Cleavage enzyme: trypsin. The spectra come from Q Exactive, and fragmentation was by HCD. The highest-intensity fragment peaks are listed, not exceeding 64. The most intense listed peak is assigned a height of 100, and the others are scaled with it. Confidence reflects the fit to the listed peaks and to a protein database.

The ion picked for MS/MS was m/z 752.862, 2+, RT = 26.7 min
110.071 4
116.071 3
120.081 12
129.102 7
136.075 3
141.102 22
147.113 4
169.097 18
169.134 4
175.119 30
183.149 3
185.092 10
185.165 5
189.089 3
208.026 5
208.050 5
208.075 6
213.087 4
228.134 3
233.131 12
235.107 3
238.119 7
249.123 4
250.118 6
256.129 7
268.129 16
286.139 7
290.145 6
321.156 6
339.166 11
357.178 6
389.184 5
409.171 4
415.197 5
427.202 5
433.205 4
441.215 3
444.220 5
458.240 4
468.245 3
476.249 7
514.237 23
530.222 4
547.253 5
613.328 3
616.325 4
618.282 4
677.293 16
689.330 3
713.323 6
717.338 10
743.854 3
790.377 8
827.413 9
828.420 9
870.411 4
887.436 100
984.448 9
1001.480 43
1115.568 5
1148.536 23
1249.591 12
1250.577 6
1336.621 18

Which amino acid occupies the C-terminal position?
Arginine [R].

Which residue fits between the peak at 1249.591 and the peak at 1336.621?
Between the peaks lies a gap of 87.030, matching serine (S), for which the residue mass is 87.032.

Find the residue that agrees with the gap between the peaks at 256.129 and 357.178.
The match is threonine (T): gap 101.049, residue mass 101.048.

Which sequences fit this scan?
APSTFNPLYSHDR, probability 99%

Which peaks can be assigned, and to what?
887.436 = y7 | 1001.480 = y8 | 175.119 = y1 | 1148.536 = y9 | 514.237 = y4 | 141.102 = a2 | 1336.621 = y11 | 169.097 = b2 | 677.293 = y5 | 268.129 = PST-H2O internal | 120.081 = imm(F) | 1249.591 = y10 | 339.166 = b4-H2O | 185.092 = PS internal | 717.338 = y12++ | 828.420 = b8 | 984.448 = y8-NH3 | 790.377 = y6 | 286.139 = PST internal | 256.129 = b3 | 238.119 = b3-H2O | 357.178 = b4 | 290.145 = y2 | 713.323 = PLYSHD internal | 427.202 = y3 | 547.253 = PSTFN internal | 444.220 = y7++ | 870.411 = y7-NH3 | 110.071 = imm(H) | 618.282 = b6 | 433.205 = PSTF internal | 249.123 = TF internal | 228.134 = a3 | 743.854 = precursor-H2O++ | 136.075 = imm(Y)

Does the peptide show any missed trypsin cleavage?
No.